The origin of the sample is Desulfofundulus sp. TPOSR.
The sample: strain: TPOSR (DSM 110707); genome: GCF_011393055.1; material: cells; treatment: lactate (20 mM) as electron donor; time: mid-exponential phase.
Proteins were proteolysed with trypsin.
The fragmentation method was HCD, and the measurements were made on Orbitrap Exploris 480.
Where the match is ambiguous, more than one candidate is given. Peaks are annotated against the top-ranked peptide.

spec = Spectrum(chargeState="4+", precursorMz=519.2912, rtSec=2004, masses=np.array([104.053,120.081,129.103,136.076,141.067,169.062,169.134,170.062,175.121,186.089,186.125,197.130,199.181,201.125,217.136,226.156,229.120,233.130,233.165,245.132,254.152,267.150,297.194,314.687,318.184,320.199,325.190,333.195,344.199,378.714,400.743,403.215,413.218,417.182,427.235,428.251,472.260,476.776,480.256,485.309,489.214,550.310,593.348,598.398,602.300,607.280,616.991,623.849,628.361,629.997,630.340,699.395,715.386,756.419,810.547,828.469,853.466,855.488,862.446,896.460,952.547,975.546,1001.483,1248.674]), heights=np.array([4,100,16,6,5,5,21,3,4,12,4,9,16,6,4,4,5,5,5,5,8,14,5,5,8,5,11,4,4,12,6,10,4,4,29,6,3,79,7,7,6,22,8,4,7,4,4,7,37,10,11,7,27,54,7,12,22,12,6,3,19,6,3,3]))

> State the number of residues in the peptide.
Its length is 19 residues.

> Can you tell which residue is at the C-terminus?
The residue is arginine (R).

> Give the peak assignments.
| m/z | ion |
|---|---|
| 175.121 | y(1) +R |
| 403.215 | y(3) +PM |
| 628.361 | y(5) +PK |
| 314.687 | y(5) 2+ |
| 699.395 | y(6) +A |
| 756.419 | y(7) +G |
| 378.714 | y(7) 2+ |
| 855.488 | y(8) +V |
| 428.251 | y(8) 2+ |
| 952.547 | y(9) +P |
| 476.776 | y(9) 2+ |
| 318.184 | y(9) 3+ |
| 550.310 | y(10) 2+ +F |
| 623.849 | y(11) 2+ +F |
| 715.386 | b(7) |
| 828.469 | b(8) +L |
| 975.546 | b(9) +F |
| 226.156 | b(5)-H2O 2+ |
| 199.181 | a(2) |
| 169.134 | int. PV-CO |
| 186.125 | int. GK |
| 197.130 | int. PV |
| 217.136 | int. ML-CO |
| 245.132 | int. ML |
| 254.152 | int. PVG |
| 297.194 | int. APK |
| 325.190 | int. PVGA |
| 344.199 | int. FPV |
| 417.182 | int. GDML |
| 104.053 | M immonium |
| 120.081 | F immonium |

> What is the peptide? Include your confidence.
  LLGKGDMLFFPVGAPKPMR	99%

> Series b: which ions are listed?
b7, b8 and b9.

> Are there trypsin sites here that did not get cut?
The number of missed sites is 1: after K4.